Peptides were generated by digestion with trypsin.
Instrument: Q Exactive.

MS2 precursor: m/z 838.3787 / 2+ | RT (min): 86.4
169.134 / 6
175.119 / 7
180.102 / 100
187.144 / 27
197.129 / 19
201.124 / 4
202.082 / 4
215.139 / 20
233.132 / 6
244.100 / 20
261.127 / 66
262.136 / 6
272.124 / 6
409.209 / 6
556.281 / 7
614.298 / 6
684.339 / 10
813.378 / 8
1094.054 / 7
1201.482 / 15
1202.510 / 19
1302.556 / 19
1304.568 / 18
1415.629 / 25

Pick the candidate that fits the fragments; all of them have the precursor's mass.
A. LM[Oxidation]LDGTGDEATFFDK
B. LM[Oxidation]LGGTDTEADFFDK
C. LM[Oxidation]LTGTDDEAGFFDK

Chosen: C (LM[Oxidation]LTGTDDEAGFFDK). b and y ions matched in the spectrum: 6 for A, 6 for B and 9 for C.

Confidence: secure
Peak assignments: 197.129 is b2-64; 233.132 is a2; 261.127 is b2; 262.136 is y2; 409.209 is y3; 556.281 is y4; 684.339 is y6; 813.378 is y7; 1201.482 is y11; 1302.556 is y12; 1415.629 is y13